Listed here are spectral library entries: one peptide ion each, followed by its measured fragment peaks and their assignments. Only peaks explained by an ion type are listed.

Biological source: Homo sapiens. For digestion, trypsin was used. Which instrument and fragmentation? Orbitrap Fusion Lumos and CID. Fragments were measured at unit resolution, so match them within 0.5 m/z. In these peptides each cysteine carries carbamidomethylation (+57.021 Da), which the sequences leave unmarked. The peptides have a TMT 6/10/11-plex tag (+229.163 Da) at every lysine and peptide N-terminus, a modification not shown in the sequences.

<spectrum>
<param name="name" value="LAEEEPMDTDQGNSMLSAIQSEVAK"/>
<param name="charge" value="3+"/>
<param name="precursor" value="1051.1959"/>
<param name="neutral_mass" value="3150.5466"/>
<mz_array>376.4 447.3 546.4 675.5 762.5 763.5 873.7 890.5 891.5 995.9 1003.7 1030.7 1039.7 1066.2 1074.6 1161.6 1176.3 1239.1 1303.6 1344.2 1352.9 1388.8</mz_array>
<intensity_array>42 41 38 20 49 24 45 51 37 43 41 51 33 39 30 36 26 62 26 21 55 100</intensity_array>
<label>"y(1)" "y(2)" "y(3)" "y(4)" "y(5)" "y(5) isotope" "b(14)++" "y(6)" "y(6) isotope" "b(16)++" "y(7)" "b(17)-H2O++" "b(17)++" "b(18)-H2O++" "y(8)" "y(9)" "y(20)++" "b(21)++" "b(22)++" "b(23)-H2O++" "b(23)++" "b(24)++"</label>
</spectrum>
Reliability: 85%